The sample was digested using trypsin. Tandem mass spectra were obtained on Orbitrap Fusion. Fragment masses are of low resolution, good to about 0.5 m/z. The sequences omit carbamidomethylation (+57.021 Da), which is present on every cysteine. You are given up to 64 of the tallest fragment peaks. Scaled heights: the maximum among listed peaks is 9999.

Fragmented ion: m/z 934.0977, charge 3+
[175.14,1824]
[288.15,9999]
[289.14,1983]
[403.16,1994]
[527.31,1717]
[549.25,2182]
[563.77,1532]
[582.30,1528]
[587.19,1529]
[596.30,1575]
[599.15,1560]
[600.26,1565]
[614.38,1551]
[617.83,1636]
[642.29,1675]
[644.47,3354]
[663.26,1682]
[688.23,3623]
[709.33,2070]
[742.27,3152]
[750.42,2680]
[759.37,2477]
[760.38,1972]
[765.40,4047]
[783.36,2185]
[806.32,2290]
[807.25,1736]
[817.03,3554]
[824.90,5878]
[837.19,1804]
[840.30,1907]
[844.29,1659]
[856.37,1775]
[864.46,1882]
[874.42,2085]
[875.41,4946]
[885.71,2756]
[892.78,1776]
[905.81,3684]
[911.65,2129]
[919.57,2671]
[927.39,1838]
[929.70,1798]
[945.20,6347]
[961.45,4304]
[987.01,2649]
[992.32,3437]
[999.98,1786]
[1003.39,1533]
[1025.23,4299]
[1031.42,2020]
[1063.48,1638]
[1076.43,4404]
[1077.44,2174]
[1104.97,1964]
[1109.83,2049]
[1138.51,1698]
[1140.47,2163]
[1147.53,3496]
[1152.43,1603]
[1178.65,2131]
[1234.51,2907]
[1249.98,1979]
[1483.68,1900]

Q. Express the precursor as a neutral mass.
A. In daltons, 2799.271, from (m/z − 1.00728) × 3.

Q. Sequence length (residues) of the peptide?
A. It has 25 residues.

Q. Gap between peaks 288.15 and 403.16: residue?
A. Gap: 115.01 | Match: aspartate (D) | Residue mass: 115.03

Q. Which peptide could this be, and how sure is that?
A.
1. IGMDQNANTIIM[+15.9949]TM[+15.9949]SADSDDIKDLR | fairly high, 85%
2. IGM[+15.9949]DQNANTIIMTM[+15.9949]SADSDDIKDLR | very low, 10%
3. IGM[+15.9949]DQNANTIIM[+15.9949]TMSADSDDIKDLR | very low, 5%

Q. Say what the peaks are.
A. y2 288.15, y9 1076.43, y8 961.45, y10 1147.53, y5 644.47, y13++ 742.27, y11 1234.51, y16-H2O++ 919.57, y6 759.37, y14-H2O++ 806.32, y9 isotope 1077.44, y7 874.42, y3 403.16, y22++ 1249.98, b9-H2O 927.39, y1 175.14, y7-H2O 856.37, b6-NH3 642.29, b8 844.29, y11++ 617.83